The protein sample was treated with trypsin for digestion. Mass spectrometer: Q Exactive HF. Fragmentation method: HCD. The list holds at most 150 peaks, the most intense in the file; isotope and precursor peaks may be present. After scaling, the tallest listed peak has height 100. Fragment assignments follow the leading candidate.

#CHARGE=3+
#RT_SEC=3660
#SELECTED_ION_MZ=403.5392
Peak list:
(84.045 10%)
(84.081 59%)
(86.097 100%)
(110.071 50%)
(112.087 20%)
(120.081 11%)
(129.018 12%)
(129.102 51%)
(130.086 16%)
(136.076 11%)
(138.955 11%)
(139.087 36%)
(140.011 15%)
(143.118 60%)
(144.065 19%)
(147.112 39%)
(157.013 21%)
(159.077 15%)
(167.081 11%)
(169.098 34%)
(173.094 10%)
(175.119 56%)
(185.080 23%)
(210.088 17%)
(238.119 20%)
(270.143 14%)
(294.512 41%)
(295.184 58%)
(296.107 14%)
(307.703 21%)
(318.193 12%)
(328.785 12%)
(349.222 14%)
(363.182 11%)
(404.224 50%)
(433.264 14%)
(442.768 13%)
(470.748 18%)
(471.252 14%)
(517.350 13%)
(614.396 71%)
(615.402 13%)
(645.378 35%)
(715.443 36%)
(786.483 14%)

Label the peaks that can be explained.
y1 +R = 175.119 | y4 +TLK = 517.350 | y5 +P = 614.396 | y5^2 = 307.703 | y6 +T = 715.443 | y7 +A = 786.483 | y8^3 +P = 295.184 | b2 +AS = 159.077 | y6-18^2 = 349.222 | y8-18^2 = 433.264 | int(PAT) = 270.143 | K-17 immonium = 84.081 | L/I immonium = 86.097 | R-17 immonium = 112.087 | y5 13C = 615.402

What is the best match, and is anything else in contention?
ASS[+79.9663]PATPTLKR
Confidence: probable
Competing matches: ASSPAT[+79.9663]PTLKR [unlikely]; AS[+79.9663]SPATPTLKR [unlikely]
The site of the modification is ambiguous.